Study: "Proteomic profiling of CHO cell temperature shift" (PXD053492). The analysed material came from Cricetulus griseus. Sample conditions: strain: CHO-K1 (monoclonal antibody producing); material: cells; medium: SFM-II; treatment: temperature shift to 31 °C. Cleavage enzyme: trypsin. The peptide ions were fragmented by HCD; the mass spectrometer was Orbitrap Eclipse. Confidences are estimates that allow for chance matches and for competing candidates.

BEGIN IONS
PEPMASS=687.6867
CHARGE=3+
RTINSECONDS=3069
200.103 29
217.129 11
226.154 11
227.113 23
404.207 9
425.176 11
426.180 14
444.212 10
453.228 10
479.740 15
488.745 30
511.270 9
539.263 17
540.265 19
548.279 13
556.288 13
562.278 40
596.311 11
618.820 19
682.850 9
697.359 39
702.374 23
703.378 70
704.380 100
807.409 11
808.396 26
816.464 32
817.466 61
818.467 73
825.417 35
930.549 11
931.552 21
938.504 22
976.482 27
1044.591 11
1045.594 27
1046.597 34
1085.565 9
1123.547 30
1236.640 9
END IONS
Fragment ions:
b2: 226.154
y2: 227.113
y7-H2O^2+: 404.207
internal-HSEA: 425.176
b9^2+: 453.228
b10-H2O^2+: 479.740
b10^2+: 488.745
b11^2+: 562.278
y5: 596.311
b12^2+: 618.820
b13^2+: 682.850
y6: 697.359
y7-H2O: 807.409
y7-NH3: 808.396
y7: 825.417
y8: 938.504
b10: 976.482
y9: 1085.565
b11: 1123.547
b12: 1236.640
Interpretation: PKPHSEAGTAFIQTQQLHA - good
Modified residues: none; Chemical formula: C91H141N27O28; Monoisotopic mass: 2060.0439 Da; Mass error: -2.7 ppm; Bond coverage: 8 of 18; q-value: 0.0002; Observed mass: 2060.038 Da; Peptide ends: one end was not made by the enzyme